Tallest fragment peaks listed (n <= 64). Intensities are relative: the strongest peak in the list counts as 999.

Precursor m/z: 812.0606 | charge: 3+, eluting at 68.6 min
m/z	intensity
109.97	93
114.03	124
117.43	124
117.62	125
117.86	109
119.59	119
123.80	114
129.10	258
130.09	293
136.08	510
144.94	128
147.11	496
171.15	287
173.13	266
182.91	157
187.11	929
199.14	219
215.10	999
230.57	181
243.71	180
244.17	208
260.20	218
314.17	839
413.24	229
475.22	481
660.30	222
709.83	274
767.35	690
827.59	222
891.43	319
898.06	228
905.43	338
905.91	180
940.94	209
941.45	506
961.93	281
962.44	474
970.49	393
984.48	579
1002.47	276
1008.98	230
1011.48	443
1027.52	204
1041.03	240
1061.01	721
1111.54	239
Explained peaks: 147.11 y(1)+, 260.20 y(2)+, 961.93 y(16)++, 1011.48 y(17)++, 1061.01 y(18)++, 215.10 b(2)+, 314.17 b(3)+, 413.24 b(4)+, 129.10 y(1)-H2O+, 130.09 y(1)-NH3+, 1002.47 y(17)-H2O++, 187.11 a(2)+, 171.15 VV-CO internal, 199.14 VV internal, 475.22 PVDY internal, 136.08 imm Y
Candidates:
1. DVVVVGINDLC[+57.0215]PVDYLAYMLK with a calcium ion in place of two protons (+37.947 Da) (unlocalised), probability 0.40
2. other, probability 0.60
Precursor neutral mass: 2433.160 Da

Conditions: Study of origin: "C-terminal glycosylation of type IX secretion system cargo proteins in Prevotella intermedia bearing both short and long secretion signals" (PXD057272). Origin (species): Prevotella intermedia ATCC 25611 = DSM 20706. Recorded for this sample: strain: ATCC 25611; medium: brain-heart infusion and tryptic soy broth with hemin, vitamin K and cysteine; time: 24 h growth. Digestion: trypsin. Acquired on Orbitrap Fusion Lumos.